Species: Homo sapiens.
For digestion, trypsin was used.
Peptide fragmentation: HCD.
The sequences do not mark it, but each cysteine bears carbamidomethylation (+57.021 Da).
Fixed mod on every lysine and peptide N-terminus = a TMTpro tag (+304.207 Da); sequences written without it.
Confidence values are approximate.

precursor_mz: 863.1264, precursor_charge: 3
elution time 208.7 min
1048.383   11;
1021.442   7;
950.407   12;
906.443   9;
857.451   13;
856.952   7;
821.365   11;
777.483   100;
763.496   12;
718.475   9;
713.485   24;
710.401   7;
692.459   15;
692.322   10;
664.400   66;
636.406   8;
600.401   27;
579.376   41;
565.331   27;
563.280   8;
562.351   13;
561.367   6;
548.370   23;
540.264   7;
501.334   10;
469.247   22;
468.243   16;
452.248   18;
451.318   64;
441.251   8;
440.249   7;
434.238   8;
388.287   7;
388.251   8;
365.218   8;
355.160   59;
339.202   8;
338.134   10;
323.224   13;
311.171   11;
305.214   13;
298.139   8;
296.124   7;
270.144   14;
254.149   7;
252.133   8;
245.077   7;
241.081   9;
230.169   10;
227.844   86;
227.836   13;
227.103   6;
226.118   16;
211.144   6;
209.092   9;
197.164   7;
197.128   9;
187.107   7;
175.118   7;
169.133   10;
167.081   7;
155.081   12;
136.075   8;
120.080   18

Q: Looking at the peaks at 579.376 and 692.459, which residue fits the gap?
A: A gap of 113.083 fits leucine or isoleucine (L/I), residue mass 113.084.

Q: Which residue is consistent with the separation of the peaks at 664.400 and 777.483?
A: Gap 113.083: leucine or isoleucine (L/I), residue mass 113.084.

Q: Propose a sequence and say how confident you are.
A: {"M[+15.9949]LVIPPGLS[+79.9663]EEEEALQK": "99%"}

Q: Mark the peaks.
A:
PPG internal: 252.13
tag ion: 305.21
IPPG internal: 365.22
y1: 451.32
b1: 452.25
b2-64: 501.33
y2-18: 561.37
y2-17: 562.35
b2: 565.33
y2: 579.38
b3-64: 600.40
a3: 636.41
b3: 664.40
y3: 692.46
b4-64: 713.49
y4: 763.50
b4: 777.48
y13-98(2+): 856.95
parent-17(3+): 857.45

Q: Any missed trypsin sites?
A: It has none.

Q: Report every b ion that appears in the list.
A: b1, b2, b3 and b4.